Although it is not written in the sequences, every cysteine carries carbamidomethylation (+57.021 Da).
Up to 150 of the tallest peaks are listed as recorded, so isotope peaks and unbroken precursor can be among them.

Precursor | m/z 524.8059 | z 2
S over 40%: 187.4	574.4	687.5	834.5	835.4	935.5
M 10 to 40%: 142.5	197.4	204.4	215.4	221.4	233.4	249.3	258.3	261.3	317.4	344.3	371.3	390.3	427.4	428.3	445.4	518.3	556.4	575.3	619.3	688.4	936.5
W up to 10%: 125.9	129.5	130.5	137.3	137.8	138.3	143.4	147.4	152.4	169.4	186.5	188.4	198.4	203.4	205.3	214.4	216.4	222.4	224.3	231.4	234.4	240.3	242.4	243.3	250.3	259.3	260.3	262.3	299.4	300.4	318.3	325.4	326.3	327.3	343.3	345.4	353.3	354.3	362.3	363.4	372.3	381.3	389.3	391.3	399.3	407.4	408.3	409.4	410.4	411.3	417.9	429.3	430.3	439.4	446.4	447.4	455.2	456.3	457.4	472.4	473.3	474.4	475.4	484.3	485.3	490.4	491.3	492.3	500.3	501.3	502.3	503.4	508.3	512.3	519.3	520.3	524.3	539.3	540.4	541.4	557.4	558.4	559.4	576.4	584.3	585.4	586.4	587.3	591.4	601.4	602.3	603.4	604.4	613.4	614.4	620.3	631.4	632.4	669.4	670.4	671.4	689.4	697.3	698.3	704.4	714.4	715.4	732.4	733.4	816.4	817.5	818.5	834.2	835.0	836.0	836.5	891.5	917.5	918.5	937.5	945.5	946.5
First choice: ITFLEQIGK
Chance of being right: 0.99
Not ruled out: none close
Modified residues: none
Formula: C49H81N11O14
Theoretical neutral mass: 1047.5964 Da
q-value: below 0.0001
From protein: ATP synthase subunit delta (atpH, Q112Z5)
Position in protein: 89-97
Precursor neutral mass: 1047.597 Da
Peak identities: 187.4 [a2] | 197.4 [b2-H2O] | 204.4 [y2] | 215.4 [b2] | 317.4 [y3] | 344.3 [b3-H2O or y6++] | 362.3 [b3] | 363.4 [b3 13C] | 428.3 [y4-NH3] | 429.3 [y4-NH3 13C] | 445.4 [y4] | 446.4 [y4 13C] | 556.4 [y5-H2O] | 574.4 [y5] | 575.3 [y5 13C] | 586.4 [b5-H2O] | 587.3 [b5-H2O 13C] | 687.5 [y6] | 688.4 [y6 13C] | 714.4 [b6-H2O] | 732.4 [b6] | 733.4 [b6 13C] | 834.5 [y7] | 935.5 [y8] | 936.5 [y8 13C]

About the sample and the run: Sample source (organism): Trichodesmium erythraeum IMS101. The sample: strain: IMS101. Proteolysis was carried out with trypsin. Spectra were acquired on Orbitrap Fusion. Expect fragment mass errors of up to 0.5 m/z.